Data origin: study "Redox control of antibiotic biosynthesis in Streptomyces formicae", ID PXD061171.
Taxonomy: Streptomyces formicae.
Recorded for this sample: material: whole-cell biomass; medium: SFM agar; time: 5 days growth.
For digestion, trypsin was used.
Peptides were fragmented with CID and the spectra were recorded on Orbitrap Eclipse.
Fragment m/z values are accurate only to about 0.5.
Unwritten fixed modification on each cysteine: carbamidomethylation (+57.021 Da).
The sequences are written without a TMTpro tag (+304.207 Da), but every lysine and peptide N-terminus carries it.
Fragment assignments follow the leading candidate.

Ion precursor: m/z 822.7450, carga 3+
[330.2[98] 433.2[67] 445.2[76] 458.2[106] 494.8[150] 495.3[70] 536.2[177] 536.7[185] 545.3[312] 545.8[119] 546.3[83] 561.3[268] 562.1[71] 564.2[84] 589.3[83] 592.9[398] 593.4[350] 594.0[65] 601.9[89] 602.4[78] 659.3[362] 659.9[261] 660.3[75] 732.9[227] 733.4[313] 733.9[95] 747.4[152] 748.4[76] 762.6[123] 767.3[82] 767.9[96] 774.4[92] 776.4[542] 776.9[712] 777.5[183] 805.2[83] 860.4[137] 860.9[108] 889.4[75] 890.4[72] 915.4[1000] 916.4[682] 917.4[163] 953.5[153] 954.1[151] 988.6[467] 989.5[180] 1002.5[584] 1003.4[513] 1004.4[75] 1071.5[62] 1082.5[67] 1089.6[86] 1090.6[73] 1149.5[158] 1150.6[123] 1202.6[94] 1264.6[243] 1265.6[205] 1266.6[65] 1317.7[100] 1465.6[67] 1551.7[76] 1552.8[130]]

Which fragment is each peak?
433.2 [y3]; 445.2 [b6++]; 458.2 [y7++]; 494.8 [b7++]; 545.3 [b8++]; 561.3 [y4]; 562.1 [y4 M+1]; 589.3 [b3]; 592.9 [b9-H2O++]; 601.9 [b9++]; 659.3 [b10++]; 733.4 [b11++]; 747.4 [y5]; 748.4 [y5 M+1]; 774.4 [b5]; 776.4 [b12++]; 860.4 [b14++]; 889.4 [b6]; 915.4 [y7]; 916.4 [y7 M+1]; 953.5 [b15++]; 988.6 [b7]; 989.5 [b7 M+1]; 1002.5 [y8]; 1071.5 [b8-H2O]; 1082.5 [b17++]; 1089.6 [b8]; 1090.6 [b8 M+1]; 1149.5 [y9]; 1150.6 [y9 M+1]; 1202.6 [b9]; 1264.6 [y10]; 1265.6 [y10 M+1]; 1317.7 [b10]; 1551.7 [b12]

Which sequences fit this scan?
NLGGQDVTLDFSPAWQEER (0.99)

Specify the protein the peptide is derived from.
Aldose epimerase family protein (KY5_4252, A0A291QBU5), residues 152 to 170.

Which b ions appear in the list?
b3, b5, b6, b7, b8, b9, b10, b11, b12, b14, b15 and b17.

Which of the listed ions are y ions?
y3, y4, y5, y7, y8, y9 and y10.

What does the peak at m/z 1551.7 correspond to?
The peak at m/z 1551.7 belongs to b12, i.e. the first 12 residues (NLGGQDVTLDFS), charge 1+.